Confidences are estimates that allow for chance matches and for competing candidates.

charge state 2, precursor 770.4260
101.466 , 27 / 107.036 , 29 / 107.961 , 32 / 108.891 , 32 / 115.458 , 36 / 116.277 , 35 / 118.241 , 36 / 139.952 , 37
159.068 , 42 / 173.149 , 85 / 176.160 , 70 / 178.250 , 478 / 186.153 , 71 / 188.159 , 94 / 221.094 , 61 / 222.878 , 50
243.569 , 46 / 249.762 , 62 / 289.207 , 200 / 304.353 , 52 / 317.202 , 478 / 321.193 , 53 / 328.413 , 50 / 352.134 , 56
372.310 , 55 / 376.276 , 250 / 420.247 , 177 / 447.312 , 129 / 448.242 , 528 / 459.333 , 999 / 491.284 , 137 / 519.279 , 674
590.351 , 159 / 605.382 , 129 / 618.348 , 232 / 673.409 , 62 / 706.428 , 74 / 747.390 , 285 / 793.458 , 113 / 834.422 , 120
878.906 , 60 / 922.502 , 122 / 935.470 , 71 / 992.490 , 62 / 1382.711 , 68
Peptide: (tmt)-SMAVESTGTAK(tmt) 0.99
Modified residues: a TMT 6/10/11-plex tag on the N-terminus and a TMT 6/10/11-plex tag on K11
Molecular formula: C59[13C]8H116N14[15N]2O22S
Calculated monoisotopic mass: 1538.8380 Da
Bonds covered: 10 of 10
Source protein: Major vault protein (MVP, Q14764)
Residues: 713-723
Cleavage: one end was not made by the enzyme
Stretches of unproven order: none
Peak assignments:
376.276	y1
447.312	y2
605.382	y4
706.428	y5
793.458	y6
922.502	y7
317.202	b1
448.242	b2
519.279	b3
618.348	b4
747.390	b5
834.422	b6
935.470	b7
992.490	b8
289.207	a1
420.247	a2
491.284	a3
590.351	a4

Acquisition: The specimen is from Homo sapiens. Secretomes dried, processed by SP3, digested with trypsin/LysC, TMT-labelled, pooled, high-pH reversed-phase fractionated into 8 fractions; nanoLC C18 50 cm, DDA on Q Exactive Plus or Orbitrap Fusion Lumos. Experimental condition: material: secretome (cell culture supernatant). enzyme=trypsin.